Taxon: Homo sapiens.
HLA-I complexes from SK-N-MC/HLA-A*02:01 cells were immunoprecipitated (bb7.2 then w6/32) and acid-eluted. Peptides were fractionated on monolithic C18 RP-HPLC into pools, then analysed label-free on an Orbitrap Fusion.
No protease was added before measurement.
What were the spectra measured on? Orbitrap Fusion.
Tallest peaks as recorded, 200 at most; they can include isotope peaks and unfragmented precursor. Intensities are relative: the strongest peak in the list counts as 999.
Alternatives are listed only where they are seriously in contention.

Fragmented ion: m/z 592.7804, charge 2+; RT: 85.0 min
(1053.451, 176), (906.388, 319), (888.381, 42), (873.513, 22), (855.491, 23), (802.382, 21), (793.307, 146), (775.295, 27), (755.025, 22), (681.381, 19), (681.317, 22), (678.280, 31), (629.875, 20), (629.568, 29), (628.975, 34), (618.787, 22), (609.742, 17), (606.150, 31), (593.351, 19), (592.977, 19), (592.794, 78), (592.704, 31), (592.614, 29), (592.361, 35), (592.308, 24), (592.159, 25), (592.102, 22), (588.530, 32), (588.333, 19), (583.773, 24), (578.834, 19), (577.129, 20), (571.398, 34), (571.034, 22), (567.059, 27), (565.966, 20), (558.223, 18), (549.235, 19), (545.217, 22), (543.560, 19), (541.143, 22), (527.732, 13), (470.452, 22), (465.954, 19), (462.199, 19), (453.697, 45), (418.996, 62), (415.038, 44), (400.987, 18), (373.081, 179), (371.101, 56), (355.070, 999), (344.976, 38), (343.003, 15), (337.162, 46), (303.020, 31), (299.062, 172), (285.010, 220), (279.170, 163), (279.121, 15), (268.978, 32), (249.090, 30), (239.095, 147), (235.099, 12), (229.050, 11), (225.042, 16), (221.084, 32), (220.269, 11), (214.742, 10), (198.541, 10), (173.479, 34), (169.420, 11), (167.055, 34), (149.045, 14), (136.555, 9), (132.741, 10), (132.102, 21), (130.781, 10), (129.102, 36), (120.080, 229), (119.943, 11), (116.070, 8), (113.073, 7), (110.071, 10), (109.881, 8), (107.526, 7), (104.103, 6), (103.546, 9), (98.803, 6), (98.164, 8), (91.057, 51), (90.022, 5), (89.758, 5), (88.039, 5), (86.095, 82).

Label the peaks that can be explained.
132.102 -> y1, 279.170 -> y2, 249.090 -> b2, 462.199 -> b4, 549.235 -> b5, 678.280 -> b6, 793.307 -> b7, 906.388 -> b8, 1053.451 -> b9, 775.295 -> b7-H2O, 888.381 -> b8-H2O, 583.773 -> precursor-H2O^2, 86.095 -> Imm-L/I, 88.039 -> Imm-D, 120.080 -> Imm-F

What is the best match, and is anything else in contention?
- TM(+15.99)VNSEDIFL (0.99)